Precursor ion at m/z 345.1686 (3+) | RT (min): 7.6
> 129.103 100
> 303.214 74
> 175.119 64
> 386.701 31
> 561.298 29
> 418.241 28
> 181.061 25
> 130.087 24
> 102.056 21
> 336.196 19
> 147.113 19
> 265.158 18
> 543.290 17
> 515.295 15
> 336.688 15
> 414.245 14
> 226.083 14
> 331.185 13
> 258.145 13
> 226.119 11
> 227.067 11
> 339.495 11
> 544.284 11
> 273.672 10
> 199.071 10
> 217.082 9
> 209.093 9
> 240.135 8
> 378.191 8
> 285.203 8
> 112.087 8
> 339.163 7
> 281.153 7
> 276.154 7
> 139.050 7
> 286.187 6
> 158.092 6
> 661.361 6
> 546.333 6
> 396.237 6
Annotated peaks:
175.119	y1
303.214	y2
418.241	y3
546.333	y4
273.672	y4^2
661.361	y5
331.185	y5^2
158.092	y1-NH3
285.203	y2-H2O
286.187	y2-NH3
265.158	y4-NH3^2
386.701	y6-H2O^2
226.083	b2-H2O
227.067	b2-NH3
339.163	prec-H2O^3
339.495	prec-NH3^3
102.056	imm E
112.087	imm R-NH3
Match: QDEDKDKR
Confidence: very strong, 99%
PTMs: none
Calculated monoisotopic mass: 1032.4836 Da
Matched intensity: 47%
Stretches of unproven order: Q1-E3

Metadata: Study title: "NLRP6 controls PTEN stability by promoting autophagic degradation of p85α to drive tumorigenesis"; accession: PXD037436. The origin of the sample is Homo sapiens. Conditions of this sample: treatment: Flag-p85α plasmid transfection; extract: anti-Flag immunoprecipitation, SDS-PAGE in-gel digest. Digestion protease: trypsin. MS instrument: Q Exactive | fragmentation: HCD.